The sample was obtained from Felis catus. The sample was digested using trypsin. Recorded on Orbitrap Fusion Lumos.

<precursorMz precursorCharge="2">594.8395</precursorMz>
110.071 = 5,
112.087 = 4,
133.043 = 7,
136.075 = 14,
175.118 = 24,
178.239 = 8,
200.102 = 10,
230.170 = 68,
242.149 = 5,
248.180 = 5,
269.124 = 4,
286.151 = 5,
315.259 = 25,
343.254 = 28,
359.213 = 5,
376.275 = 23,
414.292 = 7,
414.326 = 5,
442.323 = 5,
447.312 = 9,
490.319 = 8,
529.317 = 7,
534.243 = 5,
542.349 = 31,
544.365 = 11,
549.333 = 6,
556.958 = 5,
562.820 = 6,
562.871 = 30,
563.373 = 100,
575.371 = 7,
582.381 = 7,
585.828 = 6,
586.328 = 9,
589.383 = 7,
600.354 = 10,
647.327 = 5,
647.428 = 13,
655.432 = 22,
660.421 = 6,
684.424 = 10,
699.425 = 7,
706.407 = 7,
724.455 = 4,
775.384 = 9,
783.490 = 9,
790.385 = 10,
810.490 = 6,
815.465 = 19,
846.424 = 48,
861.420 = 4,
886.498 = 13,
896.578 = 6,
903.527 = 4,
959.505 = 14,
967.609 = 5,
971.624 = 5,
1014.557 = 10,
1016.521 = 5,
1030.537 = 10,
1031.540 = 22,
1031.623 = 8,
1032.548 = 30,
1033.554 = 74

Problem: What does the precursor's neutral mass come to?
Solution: Result 1187.664 Da; calc: (m/z − 1.00728) × 2.

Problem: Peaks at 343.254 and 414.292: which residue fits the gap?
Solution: The spacing of 71.038 matches alanine (A), whose residue mass is 71.037.

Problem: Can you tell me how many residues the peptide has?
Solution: It contains 8 residues.

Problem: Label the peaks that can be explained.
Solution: y1 at 175.118, y4 at 534.243, y5 at 647.327, y6 at 775.384, y7 at 846.424, b1 at 343.254, b2 at 414.292, b3 at 542.349, b4 at 655.432, b5 at 815.465, b6 at 886.498, b7 at 1014.557, y2-NH3 at 286.151, a1 at 315.259, precursor-H2O^2 at 585.828, precursor-NH3^2 at 586.328, immonium R-NH3 at 112.087, immonium C(cam) at 133.043, whole tag at 230.170

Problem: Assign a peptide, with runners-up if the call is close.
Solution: [TMT6plex]-IAQLC[Carbamidomethyl]AQR (secure)
Probably co-isolated: [TMT6plex]-GIEAVGGK[TMT6plex] (2+), giving y1 at 376.275, y3 at 490.319, b3 at 529.317, y4 at 589.383, b4 at 600.354, y5 at 660.421, b5 at 699.425